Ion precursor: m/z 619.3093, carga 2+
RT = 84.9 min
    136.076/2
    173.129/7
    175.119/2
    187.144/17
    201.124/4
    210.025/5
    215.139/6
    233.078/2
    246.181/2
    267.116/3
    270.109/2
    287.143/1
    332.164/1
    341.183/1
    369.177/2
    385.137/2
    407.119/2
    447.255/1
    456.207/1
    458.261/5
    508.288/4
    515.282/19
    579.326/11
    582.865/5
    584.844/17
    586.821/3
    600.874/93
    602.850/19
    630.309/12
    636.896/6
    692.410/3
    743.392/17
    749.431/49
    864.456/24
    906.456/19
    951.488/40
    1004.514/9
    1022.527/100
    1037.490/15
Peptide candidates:
1. SLMYLDGPDVK 99%
Molecular formula: C55H88N12O18S
Monoisotopic mass: 1236.6060 Da
Precursor mass error: -1.6 ppm
Intensity explained: 19%
Backbone bonds with an ion: 7 of 10
Taxon: Chlamydomonas reinhardtii
Peak annotations:
* 136.08 = imm Y
* 173.13 = a2
* 201.12 = b2
* 246.18 = y2
* 332.16 = b3
* 458.26 = y4
* 515.28 = y5
* 630.31 = y6
* 743.39 = y7
* 906.46 = y8
* 1037.49 = y9
Likely also present: TIASDGIAGLYR [z=2] - y1 175.12, b2 215.14, y4 508.29, y5 579.33, y6 692.41, y7 749.43, y8 864.46, y9 951.49, y10 1022.53

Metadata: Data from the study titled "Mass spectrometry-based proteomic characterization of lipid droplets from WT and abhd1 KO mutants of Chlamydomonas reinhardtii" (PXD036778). The specimen is from Chlamydomonas reinhardtii. Sample conditions: material: isolated lipid droplets; treatment: nitrogen starvation; genotype: abhd1-2 knockout. The digest was prepared with trypsin. MS instrument: Q Exactive HF.